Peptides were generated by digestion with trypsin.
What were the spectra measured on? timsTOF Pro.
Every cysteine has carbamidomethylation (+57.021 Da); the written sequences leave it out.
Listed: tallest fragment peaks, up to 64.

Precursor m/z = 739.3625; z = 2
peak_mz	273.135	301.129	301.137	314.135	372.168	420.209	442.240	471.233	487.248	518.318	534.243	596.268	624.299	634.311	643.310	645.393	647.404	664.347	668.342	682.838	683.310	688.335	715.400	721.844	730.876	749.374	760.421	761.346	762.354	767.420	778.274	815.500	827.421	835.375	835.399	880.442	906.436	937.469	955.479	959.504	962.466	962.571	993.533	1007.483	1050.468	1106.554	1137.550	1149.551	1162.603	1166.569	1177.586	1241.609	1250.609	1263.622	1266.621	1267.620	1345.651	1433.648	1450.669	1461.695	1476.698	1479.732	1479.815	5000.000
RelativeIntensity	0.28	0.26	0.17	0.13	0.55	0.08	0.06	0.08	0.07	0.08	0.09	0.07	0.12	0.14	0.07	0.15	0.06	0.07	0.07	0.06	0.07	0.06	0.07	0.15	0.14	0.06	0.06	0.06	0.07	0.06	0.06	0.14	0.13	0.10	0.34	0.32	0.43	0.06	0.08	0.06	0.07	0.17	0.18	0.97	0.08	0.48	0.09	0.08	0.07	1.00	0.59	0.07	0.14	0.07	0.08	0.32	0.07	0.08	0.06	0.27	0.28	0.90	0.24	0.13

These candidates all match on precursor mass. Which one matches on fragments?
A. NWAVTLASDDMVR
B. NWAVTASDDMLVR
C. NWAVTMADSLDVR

It is B, NWAVTASDDMLVR. Count of matched b and y ions: 7 for A, 9 for B and 7 for C.

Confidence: 0.99
Assignments: {"a2": 273.135, "b2": 301.129, "b3": 372.168, "b4": 471.233, "y4": 518.318, "y7": 835.399, "y8": 906.436, "y9": 1007.483, "y10": 1106.554, "y11": 1177.586, "y12-H2O": 1345.651}